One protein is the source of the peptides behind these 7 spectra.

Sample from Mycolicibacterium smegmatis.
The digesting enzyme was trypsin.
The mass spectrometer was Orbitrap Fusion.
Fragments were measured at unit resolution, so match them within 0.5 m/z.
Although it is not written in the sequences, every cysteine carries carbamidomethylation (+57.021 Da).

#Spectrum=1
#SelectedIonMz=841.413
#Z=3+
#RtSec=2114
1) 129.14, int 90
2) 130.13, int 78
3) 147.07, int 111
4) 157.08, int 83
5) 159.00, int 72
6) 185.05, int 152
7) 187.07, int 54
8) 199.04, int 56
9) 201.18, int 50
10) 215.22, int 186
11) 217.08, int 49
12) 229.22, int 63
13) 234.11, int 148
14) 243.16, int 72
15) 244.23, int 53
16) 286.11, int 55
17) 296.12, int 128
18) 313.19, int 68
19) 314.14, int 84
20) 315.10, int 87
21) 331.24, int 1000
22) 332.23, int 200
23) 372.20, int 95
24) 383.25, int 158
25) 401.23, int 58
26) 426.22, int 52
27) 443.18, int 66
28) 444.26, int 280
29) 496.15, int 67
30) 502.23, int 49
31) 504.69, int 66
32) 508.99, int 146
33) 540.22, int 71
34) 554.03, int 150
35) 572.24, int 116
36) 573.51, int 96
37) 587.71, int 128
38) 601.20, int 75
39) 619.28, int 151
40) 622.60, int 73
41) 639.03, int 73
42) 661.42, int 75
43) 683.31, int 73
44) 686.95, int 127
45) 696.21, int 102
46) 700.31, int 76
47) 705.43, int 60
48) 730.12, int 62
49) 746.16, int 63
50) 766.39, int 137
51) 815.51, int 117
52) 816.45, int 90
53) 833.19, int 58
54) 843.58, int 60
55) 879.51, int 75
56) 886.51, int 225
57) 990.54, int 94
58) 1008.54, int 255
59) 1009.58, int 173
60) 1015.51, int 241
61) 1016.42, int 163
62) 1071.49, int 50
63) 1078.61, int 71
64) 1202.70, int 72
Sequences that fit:
* ELEKHEIEPSESVEADQQIPSK | almost certain, 99%
Annotated peaks: 147.07 y1 +K, 234.11 y2 +S, 331.24 y3 +P, 444.26 y4 +I, 572.24 y5 +Q, 815.51 y7 +DQ, 886.51 y8 +A, 1015.51 y9 +E, 243.16 b2 +EL, 372.20 b3 +E, 766.39 b6 +KHE, 879.51 b7 +I, 1008.54 b8 +E, 504.69 b8++, 661.42 b11++ +PSE, 129.14 y1-H2O, 217.08 y2-NH3, 313.19 y3-H2O, 314.14 y3-NH3, 426.22 y4-H2O, 683.31 y6-NH3, 619.28 b5-H2O, 990.54 b8-H2O, 215.22 a2, 1009.58 b8 M+1, 1016.42 y9 M+1

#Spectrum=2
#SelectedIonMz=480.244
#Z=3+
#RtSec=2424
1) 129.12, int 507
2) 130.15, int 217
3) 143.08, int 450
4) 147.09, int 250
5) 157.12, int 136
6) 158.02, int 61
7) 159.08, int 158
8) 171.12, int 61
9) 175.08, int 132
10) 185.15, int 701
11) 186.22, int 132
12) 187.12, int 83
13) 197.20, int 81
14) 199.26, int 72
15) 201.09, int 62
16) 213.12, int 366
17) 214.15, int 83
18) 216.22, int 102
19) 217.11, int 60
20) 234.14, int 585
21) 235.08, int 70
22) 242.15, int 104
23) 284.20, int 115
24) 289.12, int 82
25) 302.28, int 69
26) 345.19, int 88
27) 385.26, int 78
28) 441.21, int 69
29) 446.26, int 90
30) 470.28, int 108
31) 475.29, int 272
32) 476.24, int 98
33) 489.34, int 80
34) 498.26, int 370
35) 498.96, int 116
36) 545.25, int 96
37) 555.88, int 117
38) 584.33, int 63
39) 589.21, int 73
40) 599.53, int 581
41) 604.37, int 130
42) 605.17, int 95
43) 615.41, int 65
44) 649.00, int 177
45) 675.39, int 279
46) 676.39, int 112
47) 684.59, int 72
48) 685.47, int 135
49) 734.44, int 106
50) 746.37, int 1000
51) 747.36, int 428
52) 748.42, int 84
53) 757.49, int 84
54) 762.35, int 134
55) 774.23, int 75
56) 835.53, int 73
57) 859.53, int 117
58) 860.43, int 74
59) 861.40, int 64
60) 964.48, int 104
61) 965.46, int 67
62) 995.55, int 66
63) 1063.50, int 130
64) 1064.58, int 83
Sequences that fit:
* AAVSDIRDFTESK | almost certain, 99%
Annotated peaks: 147.09 y1 +K, 234.14 y2 +S, 995.55 y8, 498.26 y8++, 555.88 y9++ +D, 599.53 y10++ +S, 649.00 y11++ +V, 684.59 y12++ +A, 143.08 b2 +AA, 242.15 b3 +V, 129.12 y1-H2O, 216.22 y2-H2O, 345.19 y3-H2O, 446.26 y4-H2O, 489.34 y8-H2O++, 675.39 y12-H2O++

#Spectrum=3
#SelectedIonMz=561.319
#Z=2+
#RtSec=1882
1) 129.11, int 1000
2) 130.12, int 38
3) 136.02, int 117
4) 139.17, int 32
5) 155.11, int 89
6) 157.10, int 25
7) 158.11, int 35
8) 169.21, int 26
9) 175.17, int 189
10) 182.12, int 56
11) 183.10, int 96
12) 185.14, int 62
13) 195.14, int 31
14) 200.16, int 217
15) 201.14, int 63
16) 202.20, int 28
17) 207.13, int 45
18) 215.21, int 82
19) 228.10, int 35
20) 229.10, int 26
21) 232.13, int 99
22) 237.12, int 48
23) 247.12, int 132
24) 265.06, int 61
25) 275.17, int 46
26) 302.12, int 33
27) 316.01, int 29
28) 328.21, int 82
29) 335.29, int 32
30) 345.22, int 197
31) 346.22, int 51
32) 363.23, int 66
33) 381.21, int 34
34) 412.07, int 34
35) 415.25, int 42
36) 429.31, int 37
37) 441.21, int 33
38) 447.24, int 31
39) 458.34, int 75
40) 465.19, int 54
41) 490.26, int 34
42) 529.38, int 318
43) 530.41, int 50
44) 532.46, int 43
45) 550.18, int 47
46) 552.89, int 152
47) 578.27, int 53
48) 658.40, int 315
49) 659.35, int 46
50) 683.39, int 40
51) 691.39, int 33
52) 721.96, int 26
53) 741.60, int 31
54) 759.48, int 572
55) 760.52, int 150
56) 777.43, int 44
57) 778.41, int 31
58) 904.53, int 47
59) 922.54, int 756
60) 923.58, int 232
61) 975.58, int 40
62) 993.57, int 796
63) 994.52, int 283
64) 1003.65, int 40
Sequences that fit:
* KAYTEALIGR | almost certain, 99%
Annotated peaks: 175.17 y1 +R, 232.13 y2 +G, 458.34 y4 +LI, 529.38 y5 +A, 658.40 y6 +E, 759.48 y7 +T, 922.54 y8 +Y, 993.57 y9 +A, 200.16 b2 +KA, 363.23 b3 +Y, 777.43 b7, 157.10 y1-H2O, 158.11 y1-NH3, 215.21 y2-NH3, 328.21 y3-NH3, 441.21 y4-NH3, 904.53 y8-H2O, 975.58 y9-H2O, 182.12 b2-H2O, 183.10 b2-NH3, 447.24 b4-NH3, 335.29 a3, 345.22 y3 or b3-H2O, 136.02 imm. Y, 530.41 y5 M+1, 659.35 y6 M+1, 760.52 y7 M+1, 923.58 y8 M+1, 994.52 y9 M+1

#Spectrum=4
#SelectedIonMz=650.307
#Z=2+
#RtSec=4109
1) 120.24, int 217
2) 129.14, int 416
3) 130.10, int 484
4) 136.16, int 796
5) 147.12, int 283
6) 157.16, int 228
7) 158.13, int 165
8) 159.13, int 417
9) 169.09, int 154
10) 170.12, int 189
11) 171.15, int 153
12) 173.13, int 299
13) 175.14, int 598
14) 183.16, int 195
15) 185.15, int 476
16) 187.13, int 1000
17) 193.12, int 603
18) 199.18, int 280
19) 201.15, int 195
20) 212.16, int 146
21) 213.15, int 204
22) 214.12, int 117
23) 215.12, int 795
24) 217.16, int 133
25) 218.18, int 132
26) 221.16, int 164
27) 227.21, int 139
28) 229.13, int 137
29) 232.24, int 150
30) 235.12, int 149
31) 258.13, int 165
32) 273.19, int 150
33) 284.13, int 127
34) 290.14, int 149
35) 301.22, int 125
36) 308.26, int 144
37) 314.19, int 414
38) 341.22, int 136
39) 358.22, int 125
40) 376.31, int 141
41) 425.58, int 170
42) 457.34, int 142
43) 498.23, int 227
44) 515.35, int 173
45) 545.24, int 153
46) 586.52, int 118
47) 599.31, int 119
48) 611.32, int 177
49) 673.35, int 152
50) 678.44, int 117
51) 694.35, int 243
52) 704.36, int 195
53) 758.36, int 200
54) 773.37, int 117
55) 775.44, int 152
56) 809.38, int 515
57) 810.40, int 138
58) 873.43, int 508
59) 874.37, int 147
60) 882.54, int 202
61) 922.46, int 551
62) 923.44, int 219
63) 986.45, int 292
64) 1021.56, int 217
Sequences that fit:
* DVVIDM(+15.99)LCYR | almost certain, 99%
Annotated peaks: 175.14 y1 +R, 498.23 y3 +CY, 611.32 y4 +L, 758.36 y5 +M(+15.99), 873.43 y6 +D, 986.45 y7 +I, 215.12 b2 +DV, 314.19 b3 +V, 157.16 y1-H2O, 187.13 a2, 136.16 imm. Y, 874.37 y6 M+1

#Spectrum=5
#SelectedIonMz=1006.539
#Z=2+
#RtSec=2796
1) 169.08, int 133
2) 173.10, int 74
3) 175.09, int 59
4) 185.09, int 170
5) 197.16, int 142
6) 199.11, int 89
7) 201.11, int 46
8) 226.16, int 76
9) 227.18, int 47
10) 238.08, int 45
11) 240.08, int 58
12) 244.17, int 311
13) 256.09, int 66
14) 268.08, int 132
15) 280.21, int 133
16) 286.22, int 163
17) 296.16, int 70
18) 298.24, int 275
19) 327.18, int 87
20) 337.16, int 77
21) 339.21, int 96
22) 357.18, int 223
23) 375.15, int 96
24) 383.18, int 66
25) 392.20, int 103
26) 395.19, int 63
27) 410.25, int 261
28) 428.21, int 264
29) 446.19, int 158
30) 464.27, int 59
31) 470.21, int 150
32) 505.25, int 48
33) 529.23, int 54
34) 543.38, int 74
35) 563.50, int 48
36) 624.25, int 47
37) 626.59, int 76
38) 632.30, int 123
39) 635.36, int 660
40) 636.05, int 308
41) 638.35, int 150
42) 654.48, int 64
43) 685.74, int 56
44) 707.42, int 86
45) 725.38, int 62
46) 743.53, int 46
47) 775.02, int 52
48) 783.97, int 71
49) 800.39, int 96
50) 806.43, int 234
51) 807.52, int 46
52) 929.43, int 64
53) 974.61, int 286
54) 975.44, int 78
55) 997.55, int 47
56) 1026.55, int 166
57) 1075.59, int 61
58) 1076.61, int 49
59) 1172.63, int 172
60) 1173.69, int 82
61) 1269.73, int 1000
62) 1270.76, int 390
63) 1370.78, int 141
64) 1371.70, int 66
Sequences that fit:
* TTTAAPVTPPTPAPAPAPEPK | almost certain, 99%
Annotated peaks: 244.17 y2 +PK, 470.21 y4 +PE, 638.35 y6 +PA, 806.43 y8 +PA, 974.61 y10 +PA, 1075.59 y11 +T, 1172.63 y12 +P, 1269.73 y13 +P, 635.36 y13++, 1370.78 y14 +T, 783.97 y16++ +PV, 375.15 b4, 446.19 b5 +A, 543.38 b6 +P, 743.53 b8 +VT, 226.16 y2-H2O, 775.02 y16-H2O++, 185.09 b2-H2O, 286.22 b3-H2O, 357.18 b4-H2O, 428.21 b5-H2O, 624.25 b7-H2O, 725.38 b8-H2O, 175.09 a2, 997.55 prec-H2O++, 807.52 y8 M+1, 975.44 y10 M+1, 1076.61 y11 M+1, 1173.69 y12 M+1, 1270.76 y13 M+1, 1371.70 y14 M+1

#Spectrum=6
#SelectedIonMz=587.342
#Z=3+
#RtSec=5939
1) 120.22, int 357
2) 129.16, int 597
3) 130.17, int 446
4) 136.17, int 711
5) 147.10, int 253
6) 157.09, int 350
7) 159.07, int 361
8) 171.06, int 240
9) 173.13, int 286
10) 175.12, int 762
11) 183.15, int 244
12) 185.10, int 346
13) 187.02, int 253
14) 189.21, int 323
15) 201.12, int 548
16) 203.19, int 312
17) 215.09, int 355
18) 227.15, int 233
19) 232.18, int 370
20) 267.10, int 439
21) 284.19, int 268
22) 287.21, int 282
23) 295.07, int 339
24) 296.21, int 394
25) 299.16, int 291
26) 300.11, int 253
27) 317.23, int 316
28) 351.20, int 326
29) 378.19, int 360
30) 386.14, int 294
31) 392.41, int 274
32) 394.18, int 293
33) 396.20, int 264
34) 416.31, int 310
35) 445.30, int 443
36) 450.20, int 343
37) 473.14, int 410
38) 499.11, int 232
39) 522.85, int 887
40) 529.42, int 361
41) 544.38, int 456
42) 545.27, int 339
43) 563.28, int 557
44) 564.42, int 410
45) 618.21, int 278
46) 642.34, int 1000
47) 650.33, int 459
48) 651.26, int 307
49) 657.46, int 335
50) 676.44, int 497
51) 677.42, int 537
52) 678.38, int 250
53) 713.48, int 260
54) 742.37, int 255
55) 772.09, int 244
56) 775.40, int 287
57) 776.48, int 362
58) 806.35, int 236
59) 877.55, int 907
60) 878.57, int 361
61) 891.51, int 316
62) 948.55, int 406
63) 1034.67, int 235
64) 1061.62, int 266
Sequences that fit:
* ISFTHLLGYAIVQAVK | almost certain, 99%
Annotated peaks: 147.10 y1 +K, 317.23 y3 +AV, 445.30 y4 +Q, 544.38 y5 +V, 657.46 y6 +I, 891.51 y8 +YA, 948.55 y9 +G, 1061.62 y10 +L, 201.12 b2 +IS, 129.16 y1-H2O, 299.16 y3-H2O, 183.15 b2-H2O, 713.48 b13-H2O++, 173.13 a2, 120.22 imm. F, 136.17 imm. Y

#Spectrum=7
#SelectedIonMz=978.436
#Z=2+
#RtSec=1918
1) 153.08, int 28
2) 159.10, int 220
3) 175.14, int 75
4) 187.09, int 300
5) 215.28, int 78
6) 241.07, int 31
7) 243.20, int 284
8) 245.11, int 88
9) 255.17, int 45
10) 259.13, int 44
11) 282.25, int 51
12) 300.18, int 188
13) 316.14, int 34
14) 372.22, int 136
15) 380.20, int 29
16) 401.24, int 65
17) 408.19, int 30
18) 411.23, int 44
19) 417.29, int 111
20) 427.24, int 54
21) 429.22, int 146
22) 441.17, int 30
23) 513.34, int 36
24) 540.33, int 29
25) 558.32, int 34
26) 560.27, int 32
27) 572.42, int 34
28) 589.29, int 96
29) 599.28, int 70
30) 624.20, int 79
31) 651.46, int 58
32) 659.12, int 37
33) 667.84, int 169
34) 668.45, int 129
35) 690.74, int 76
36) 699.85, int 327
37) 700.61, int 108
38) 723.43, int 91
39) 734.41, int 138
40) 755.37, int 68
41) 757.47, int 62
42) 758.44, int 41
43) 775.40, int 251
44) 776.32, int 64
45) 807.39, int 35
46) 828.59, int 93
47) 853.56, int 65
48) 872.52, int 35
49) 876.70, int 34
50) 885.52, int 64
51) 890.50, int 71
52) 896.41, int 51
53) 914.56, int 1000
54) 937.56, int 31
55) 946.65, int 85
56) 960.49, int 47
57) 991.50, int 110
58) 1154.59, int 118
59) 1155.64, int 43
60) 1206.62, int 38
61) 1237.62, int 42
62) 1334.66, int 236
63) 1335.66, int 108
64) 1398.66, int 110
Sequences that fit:
* SVLEEPM(+15.99)YTDGEGDRNK | almost certain, 99%
Annotated peaks: 417.29 y3 +RNK, 589.29 y5 +GD, 775.40 y7 +GE, 890.50 y8 +D, 991.50 y9 +T, 1154.59 y10 +Y, 651.46 y11++ +M(+15.99), 1398.66 y12 +P, 699.85 y12++, 885.52 y15++ +LEE, 187.09 b2 +SV, 300.18 b3 +L, 429.22 b4 +E, 558.32 b5 +E, 243.20 y2-H2O, 757.47 y7-H2O, 872.52 y8-H2O, 755.37 y13-H2O++, 282.25 b3-H2O, 411.23 b4-H2O, 540.33 b5-H2O, 159.10 a2, 401.24 a4, 776.32 y7 M+1, 1155.64 y10 M+1

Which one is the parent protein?
Multifunctional 2-oxoglutarate metabolism enzyme (kgd, A0R2B1).

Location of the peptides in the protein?
TTTAAPVTPPTPAPAPAPEPK (54-74), ISFTHLLGYAIVQAVK (155-170), DVVIDMLCYR (734-743), KAYTEALIGR (772-781), ELEKHEIEPSESVEADQQIPSK (809-830), AAVSDIRDFTESK (1077-1089), SVLEEPMYTDGEGDRNK (1092-1108).

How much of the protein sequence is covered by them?
Sequence coverage is 9% (109 of 1227 residues).